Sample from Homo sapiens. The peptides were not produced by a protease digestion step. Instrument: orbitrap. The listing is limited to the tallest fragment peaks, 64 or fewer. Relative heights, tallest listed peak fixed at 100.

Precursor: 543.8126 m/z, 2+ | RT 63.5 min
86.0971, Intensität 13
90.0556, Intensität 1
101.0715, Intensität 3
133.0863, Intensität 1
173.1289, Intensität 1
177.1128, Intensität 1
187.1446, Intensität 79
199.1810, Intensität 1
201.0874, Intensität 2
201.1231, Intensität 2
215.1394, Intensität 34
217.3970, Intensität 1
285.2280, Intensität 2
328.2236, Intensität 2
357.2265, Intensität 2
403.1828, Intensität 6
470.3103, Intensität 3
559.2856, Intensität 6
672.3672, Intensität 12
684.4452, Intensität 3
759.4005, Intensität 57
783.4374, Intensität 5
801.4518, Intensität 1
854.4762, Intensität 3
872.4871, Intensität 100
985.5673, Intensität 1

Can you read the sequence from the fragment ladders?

Taking the precursor at m/z 543.8126 with its charge of 2+, we get a neutral mass of 1085.611 Da.

y ladder (C-terminus first), start = water + proton (19.018):
y1 90.0556: +71.0378 = A
y ion 403.1828: +313.1272 = an unread stretch
y ion 559.2856: +156.1028 = R
y ion 672.3672: +113.0816 = L/I
y ion 759.4005: +87.0333 = S
y ion 872.4871: +113.0866 = L/I
y ion 985.5673: +113.0802 = L/I
The last y ion falls 101.05 short of MH+, which corresponds to T

From a start of one proton (1.007), the b ions read from the N-terminal end:
b2 215.1394: +214.1321 = a gap that could be L/I + T
b3 328.2236: +113.0842 = L/I
b ion 684.4452: +356.2216 = an unread stretch

The steps fix TLLSLR<gap 313.1272>A, where a mass stands for residues that they leave open. L is written for L/I.

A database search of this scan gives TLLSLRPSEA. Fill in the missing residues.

313.1272 = PSE (calculated 313.127)
The whole peptide comes to 1085.608 Da, against 1085.611 measured.

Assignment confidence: 0.99
Peak identities:
y1: 90.0556
y4: 403.1828
y5: 559.2856
y6: 672.3672
y7: 759.4005
y8: 872.4871
y9: 985.5673
b2: 215.1394
b3: 328.2236
b6: 684.4452
y2-H2O: 201.0874
y8-H2O: 854.4762
a2: 187.1446
int LS-CO: 173.1289
int LS: 201.1231
int SLR: 357.2265
int LSLR: 470.3103
imm. L/I: 86.0971